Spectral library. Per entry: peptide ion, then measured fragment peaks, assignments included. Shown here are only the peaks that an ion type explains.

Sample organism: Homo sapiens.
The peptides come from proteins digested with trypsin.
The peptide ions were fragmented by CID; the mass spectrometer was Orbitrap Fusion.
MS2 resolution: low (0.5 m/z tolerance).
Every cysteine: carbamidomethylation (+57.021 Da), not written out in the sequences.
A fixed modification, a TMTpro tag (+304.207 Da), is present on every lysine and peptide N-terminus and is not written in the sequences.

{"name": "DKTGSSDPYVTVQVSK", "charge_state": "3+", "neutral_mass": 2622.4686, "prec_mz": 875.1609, "data": {"650.30": [100, "b7(2+)"], "994.22": [66, "b13(2+)"], "830.21": [61, "b10(2+)"], "1043.78": [52, "b14(2+)"], "538.40": [34, "y2"], "1324.81": [34, "y9"], "921.24": [33, "b12-H2O(2+)"], "765.49": [28, "y4"], "930.23": [26, "b12(2+)"], "1325.80": [23, "y9 M+1"], "780.65": [23, "b9(2+)"], "637.42": [23, "y3"], "965.58": [20, "y6"], "1087.30": [17, "b15(2+)"], "766.59": [16, "y4 M+1"], "748.50": [12, "y4-NH3"], "1299.76": [12, "b7"], "539.40": [10, "y2 M+1"], "1102.98": [9, "y15(2+)"], "451.28": [9, "y1"], "966.61": [9, "y6 M+1"], "880.58": [8, "b11(2+)"]}}
Certainty: 0.99

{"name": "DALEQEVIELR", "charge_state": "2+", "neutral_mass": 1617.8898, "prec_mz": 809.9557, "data": {"1199.74": [100, "y10"], "800.99": [67, "parent-H2O(2+)"], "1331.73": [63, "b9"], "420.27": [58, "b1"], "990.61": [44, "b6"], "733.43": [40, "b4"], "1089.61": [39, "b7"], "1200.73": [38, "y10 M+1"], "886.55": [38, "y7"], "288.21": [33, "y2"], "629.42": [31, "y5"], "604.38": [30, "b3"], "1015.58": [25, "y8"], "1202.69": [23, "b8"], "1128.75": [22, "y9"], "491.33": [19, "b2"], "1332.73": [16, "b9 M+1"], "861.49": [15, "b5"], "991.57": [14, "b6 M+1"]}}
Certainty: 0.99

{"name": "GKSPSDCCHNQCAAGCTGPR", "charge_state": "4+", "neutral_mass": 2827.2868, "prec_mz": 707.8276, "data": {"584.81": [100, "b10(3+)"], "591.01": [83, "b6(2+)"], "627.54": [79, "b11(3+)"], "680.92": [70, "b12(3+)"], "949.48": [54, "y9"], "824.99": [47, "y14(2+)"], "789.39": [37, "y8"], "751.05": [36, "b8(2+)"], "590.29": [36, "y5"], "647.33": [33, "y6"], "718.39": [32, "y7"], "819.33": [26, "b9(2+)"], "1077.44": [24, "y10"], "950.53": [19, "y9 M+1"], "876.55": [19, "b10(2+)"], "1191.45": [17, "y11"], "790.50": [16, "y8 M+1"]}}
Certainty: 0.99

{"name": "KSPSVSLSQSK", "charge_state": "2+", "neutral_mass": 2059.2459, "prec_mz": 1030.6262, "data": {"1323.77": [100, "y10"], "1236.74": [99, "y9"], "1021.71": [76, "parent-H2O(2+)"], "737.55": [70, "b1"], "824.56": [65, "b2"], "953.63": [50, "y6"], "1008.70": [38, "b4"], "1307.89": [37, "b7"], "1107.72": [33, "b5"], "1324.74": [32, "y10 M+1"], "1609.96": [29, "b10"], "866.57": [28, "y5"], "753.52": [25, "y4"], "1237.73": [25, "y9 M+1"], "538.34": [23, "y2"], "1194.64": [20, "b6"], "1522.90": [19, "b9"], "1009.58": [19, "b4 M+1"]}}
Certainty: 0.99